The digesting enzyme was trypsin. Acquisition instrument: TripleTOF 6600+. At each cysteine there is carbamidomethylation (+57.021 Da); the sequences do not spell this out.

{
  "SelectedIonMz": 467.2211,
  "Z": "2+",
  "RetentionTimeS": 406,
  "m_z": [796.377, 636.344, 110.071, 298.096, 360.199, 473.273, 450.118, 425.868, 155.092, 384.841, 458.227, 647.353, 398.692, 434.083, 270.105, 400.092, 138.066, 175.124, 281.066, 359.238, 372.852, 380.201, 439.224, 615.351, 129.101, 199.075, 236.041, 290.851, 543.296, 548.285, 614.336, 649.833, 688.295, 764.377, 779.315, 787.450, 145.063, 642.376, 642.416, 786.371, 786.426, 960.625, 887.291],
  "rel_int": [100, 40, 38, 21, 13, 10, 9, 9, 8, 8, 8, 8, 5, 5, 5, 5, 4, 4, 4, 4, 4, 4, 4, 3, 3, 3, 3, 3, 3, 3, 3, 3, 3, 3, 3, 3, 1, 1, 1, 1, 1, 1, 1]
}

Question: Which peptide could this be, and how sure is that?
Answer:
* HCYLNAR (95%)

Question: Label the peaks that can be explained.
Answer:
110.071	imm(H)
270.105	a_2
298.096	b_2
360.199	y_3
398.692	y_6++
636.344	y_5
796.377	y_6

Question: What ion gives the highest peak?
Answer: m/z 796.377 is y_6: the last 6 residues (CYLNAR), charge 1+.

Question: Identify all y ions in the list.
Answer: y3, y5 and y6.

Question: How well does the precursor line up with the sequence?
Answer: The expected m/z is 467.2216, making the error -1.1 ppm.

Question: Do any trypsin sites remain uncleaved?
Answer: There are none.